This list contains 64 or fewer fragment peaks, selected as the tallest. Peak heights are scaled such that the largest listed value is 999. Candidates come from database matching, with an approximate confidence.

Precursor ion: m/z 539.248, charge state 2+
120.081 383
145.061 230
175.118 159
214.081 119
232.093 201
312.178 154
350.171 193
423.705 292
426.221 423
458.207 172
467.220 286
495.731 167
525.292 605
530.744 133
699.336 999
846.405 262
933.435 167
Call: SGSFC(pam)VNHR (0.90)
Mods: propionamide on C5
Chemical formula: C44H68N16O14S
Cleavages seen: 8 of 8
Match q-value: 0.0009
Neutral mass: 1076.481 Da
Residues whose order the peaks leave open: none
Matched peaks:
- imm F, 120.081
- b2, 145.061
- y1, 175.118
- b3-H2O, 214.081
- b3, 232.093
- y2, 312.178
- y5 2+, 350.171
- y6 2+, 423.705
- y3, 426.221
- y7 2+, 467.220
- y8 2+, 495.731
- y4, 525.292
- y5, 699.336
- y6, 846.405
- y7, 933.435

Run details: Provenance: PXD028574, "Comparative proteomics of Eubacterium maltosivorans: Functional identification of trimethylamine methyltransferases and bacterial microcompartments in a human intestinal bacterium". This one is from Eubacterium maltosivorans. Sample details: material: cells; medium: basal medium with 2.5 g/L peptone and 2.5 g/L yeast extract; treatment: carnitine; dose: 20 mM; time: late exponential phase. The sample was digested using trypsin. MS/MS on Orbitrap Exploris 480, fragmentation by HCD.